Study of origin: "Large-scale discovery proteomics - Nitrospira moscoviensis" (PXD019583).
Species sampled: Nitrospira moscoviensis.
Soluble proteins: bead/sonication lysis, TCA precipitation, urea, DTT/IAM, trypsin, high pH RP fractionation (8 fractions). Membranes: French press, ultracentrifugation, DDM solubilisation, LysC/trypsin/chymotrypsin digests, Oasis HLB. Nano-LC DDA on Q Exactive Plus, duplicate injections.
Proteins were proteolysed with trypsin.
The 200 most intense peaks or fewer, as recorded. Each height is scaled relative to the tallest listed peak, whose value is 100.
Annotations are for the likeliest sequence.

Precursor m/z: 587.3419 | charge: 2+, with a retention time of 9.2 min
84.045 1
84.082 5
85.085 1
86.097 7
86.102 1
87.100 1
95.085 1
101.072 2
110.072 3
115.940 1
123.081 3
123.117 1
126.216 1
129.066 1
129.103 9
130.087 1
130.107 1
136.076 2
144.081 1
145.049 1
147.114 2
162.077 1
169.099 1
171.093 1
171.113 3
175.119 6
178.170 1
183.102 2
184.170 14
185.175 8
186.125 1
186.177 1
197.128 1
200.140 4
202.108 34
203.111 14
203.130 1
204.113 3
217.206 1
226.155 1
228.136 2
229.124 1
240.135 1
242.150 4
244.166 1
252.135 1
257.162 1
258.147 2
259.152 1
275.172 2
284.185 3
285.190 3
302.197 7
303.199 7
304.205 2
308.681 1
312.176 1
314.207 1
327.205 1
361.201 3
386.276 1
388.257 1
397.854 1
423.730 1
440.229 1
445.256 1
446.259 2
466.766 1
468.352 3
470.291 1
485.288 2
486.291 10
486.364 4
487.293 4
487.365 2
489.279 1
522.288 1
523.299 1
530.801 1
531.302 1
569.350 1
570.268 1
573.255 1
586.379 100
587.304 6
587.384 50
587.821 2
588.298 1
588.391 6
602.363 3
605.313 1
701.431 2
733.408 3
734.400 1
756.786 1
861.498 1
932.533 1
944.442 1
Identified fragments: y1 +K 147.114; y2 +P 244.166; y6 733.408; y7 +K 861.498; y8 +A 932.533; y8²⁺ 466.766; y10²⁺ +GA 530.801; b2 +IG 171.113; b3 +A 242.150; y1-H2O 129.103; y1-NH3 130.087; y2-H2O 226.155; y10-NH3²⁺ 522.288; imm. K-NH3 84.082; imm. L/I 86.097; imm. K-NH3 M+1 85.085; imm. L/I M+1 87.100; y1-H2O M+1 130.107; y10²⁺ M+1 531.302
Best hit: IGAAKADRFPK - probable
Modified residues: none | Elemental formula: C53H88N16O14 | Calculated mass: 1172.6666 Da | Precursor mass error: +2.3 ppm | Cleavages seen: 7 of 10 | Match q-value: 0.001 | Organism: Nitrospira moscoviensis | Neutral mass: 1172.669 Da | Residues whose order the peaks leave open: A6-F9